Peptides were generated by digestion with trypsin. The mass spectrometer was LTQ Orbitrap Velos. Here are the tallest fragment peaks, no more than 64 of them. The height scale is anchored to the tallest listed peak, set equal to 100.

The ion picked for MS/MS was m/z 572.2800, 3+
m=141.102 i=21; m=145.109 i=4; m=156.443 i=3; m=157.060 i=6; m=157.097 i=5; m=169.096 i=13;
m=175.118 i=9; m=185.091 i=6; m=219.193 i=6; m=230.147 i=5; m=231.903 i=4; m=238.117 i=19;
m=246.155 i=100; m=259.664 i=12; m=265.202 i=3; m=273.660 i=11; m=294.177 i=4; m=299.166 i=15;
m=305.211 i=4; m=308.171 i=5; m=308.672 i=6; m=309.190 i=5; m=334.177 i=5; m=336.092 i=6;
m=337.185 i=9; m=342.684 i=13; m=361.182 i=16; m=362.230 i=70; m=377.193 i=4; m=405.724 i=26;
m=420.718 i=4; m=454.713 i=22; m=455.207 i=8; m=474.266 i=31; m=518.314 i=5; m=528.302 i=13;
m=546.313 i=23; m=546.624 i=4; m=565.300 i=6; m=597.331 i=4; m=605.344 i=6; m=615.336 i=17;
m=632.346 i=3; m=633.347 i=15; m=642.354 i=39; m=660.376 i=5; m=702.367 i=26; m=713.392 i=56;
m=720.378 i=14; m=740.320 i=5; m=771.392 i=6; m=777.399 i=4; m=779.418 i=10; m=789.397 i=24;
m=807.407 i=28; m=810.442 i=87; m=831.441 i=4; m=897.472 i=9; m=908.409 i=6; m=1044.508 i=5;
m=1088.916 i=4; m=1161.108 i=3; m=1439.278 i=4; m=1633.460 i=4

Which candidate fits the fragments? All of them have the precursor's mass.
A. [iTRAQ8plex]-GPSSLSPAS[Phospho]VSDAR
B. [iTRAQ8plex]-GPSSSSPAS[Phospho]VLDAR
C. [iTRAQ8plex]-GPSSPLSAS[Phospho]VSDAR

Best fit: B
Per candidate, the matched b and y ions number 6 for A, 12 for B and 6 for C.

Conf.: almost certain
Marked peaks: 246.155 = y(2); 810.442 = y(8)-H3PO4; 362.230 = b(1); 713.392 = y(7)-H3PO4; 642.354 = y(6)-H3PO4; 474.266 = y(4); 807.407 = b(6); 405.724 = y(8)-H3PO4++; 702.367 = b(5)-H2O; 789.397 = b(6)-H2O; 546.313 = b(3); 454.713 = y(8)++; 141.102 = internal-PA-CO; 615.336 = b(4)-H2O; 361.182 = y(3); 633.347 = b(4); 720.378 = b(5); 169.096 = internal-PA; 528.302 = b(3)-H2O; 779.418 = a(6); 897.472 = y(9)-H3PO4; 175.118 = y(1); 908.409 = y(8); 336.092 = internal-PAS[Phospho]; 185.091 = internal-PS; 1044.508 = b(9)-H3PO4; 518.314 = a(3); 157.097 = internal-PS-CO; 740.320 = y(6); 305.211 = cleaved tag